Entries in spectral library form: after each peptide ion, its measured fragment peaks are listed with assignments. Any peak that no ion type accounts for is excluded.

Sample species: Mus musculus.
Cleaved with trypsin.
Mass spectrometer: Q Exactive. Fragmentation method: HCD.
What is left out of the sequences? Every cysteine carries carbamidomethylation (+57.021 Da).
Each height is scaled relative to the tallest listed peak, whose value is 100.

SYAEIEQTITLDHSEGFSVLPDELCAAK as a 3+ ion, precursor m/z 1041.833
215.138 11 TI internal; 223.106 56 a2; 243.132 7 EI internal
251.101 47 b2; 289.186 7 y3; 314.170 7 AEI internal
322.139 33 b3; 423.189 7 a4; 433.171 7 b4-H2O
449.212 16 y4; 451.181 27 b4; 562.300 10 y5
691.335 6 y6; 703.866 8 y13^2+; 903.419 100 y8
1016.505 37 y9; 1045.497 11 b19-H2O^2+; 1115.556 8 y10
1202.613 7 y11; 1207.592 7 y22-NH3^2+; 1272.105 8 y23-NH3^2+
1280.604 9 y23^2+; 1281.105 21 y23^2+ isotope; 1406.719 87 y13
1535.743 11 y14
Posterior probability: 99%

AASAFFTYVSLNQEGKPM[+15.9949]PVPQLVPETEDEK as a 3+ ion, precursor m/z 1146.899
245.094 6 PM[+15.9949] internal; 258.143 4 y2-H2O; 276.154 6 y2
283.138 14 b4-H2O; 301.150 8 b4; 306.144 3 SAF internal
339.201 6 PQL internal; 366.180 2 AFF internal; 377.178 3 ASAF internal
391.181 3 y3; 420.222 3 a5; 430.206 7 b5-H2O
438.270 2 VPQL internal; 441.213 8 PM[+15.9949]PV internal; 448.217 7 b5
520.224 2 y4; 572.221 8 PETED internal; 577.278 3 b6-H2O
621.271 10 y5; 678.325 3 b7-H2O; 696.334 2 b7
829.355 9 y7-H2O; 841.389 8 b8-H2O; 847.364 100 y7
940.461 3 b9-H2O; 946.432 12 y8; 1059.508 8 y9
1197.592 4 y21^2+; 1209.114 3 y22-CH4SO^2+; 1241.100 7 y22^2+
1284.629 39 y11; 1290.649 5 y23^2+; 1480.740 9 y13
1724.834 12 y15
Posterior probability: 99%

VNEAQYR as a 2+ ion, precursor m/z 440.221
72.081 100 imm V; 84.044 27 imm E-H2O; 87.055 5 imm N
101.071 9 imm Q; 102.055 35 imm E; 112.087 6 imm R-NH3
136.075 18 imm Y; 158.092 6 y1-NH3; 175.118 54 y1
186.124 4 a2; 214.118 6 b2; 466.238 6 y3
537.273 9 y4; 666.313 8 y5; 763.331 5 y6-NH3
780.359 6 y6
Posterior probability: 99%

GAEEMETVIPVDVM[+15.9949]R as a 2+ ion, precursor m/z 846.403
129.066 15 b2; 175.119 20 y1; 258.108 16 b3
357.223 10 y3-CH4SO; 387.151 12 b4; 390.133 7 EEM internal
421.222 12 y3; 518.193 9 b5; 536.251 8 y4
668.370 92 y6-CH4SO; 730.273 9 b7-H2O; 732.369 100 y6
781.454 48 y7-CH4SO; 829.332 14 b8-H2O; 880.526 17 y8-CH4SO
944.526 16 y8; 981.577 30 y9-CH4SO; 1045.571 22 y9
1110.612 24 y10-CH4SO; 1174.611 16 y10; 1241.651 13 y11-CH4SO
1305.651 8 y11
Posterior probability: 99%